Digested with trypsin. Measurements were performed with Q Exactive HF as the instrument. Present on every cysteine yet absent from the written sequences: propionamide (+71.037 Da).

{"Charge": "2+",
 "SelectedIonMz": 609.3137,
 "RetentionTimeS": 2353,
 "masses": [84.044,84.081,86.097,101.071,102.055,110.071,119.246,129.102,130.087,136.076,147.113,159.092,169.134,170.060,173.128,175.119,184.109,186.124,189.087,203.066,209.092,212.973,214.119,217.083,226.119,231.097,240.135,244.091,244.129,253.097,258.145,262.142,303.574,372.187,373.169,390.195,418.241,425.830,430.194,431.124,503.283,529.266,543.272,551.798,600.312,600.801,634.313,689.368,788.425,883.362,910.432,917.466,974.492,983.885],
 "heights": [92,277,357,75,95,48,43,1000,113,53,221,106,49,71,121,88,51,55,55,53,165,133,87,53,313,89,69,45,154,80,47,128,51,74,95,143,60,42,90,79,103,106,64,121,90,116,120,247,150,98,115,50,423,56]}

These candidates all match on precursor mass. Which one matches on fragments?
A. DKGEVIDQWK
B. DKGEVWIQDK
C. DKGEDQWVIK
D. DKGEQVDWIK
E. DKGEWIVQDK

(B)
Totals of matched b and y ions: 9 for A, 12 for B, 7 for C, 7 for D and 9 for E.

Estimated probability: 0.99
What each peak is: 129.102 = y1-H2O, 974.492 = y8, 86.097 = imm. L/I, 226.119 = b2-H2O, 84.081 = imm. K-NH3, 689.368 = y5, 147.113 = y1, 244.129 = b2, 788.425 = y6, 390.195 = y3, 262.142 = y2, 551.798 = y9++, 600.801 = parent-NH3++, 130.087 = y1-NH3, 529.266 = b5, 159.092 = imm. W, 503.283 = y4, 102.055 = imm. E, 373.169 = y3-NH3, 84.044 = imm. E-H2O, 600.312 = parent-H2O++, 430.194 = b4, 101.071 = imm. Q, 372.187 = y3-H2O, 186.124 = internal KG, 917.466 = y7, 244.091 = internal QD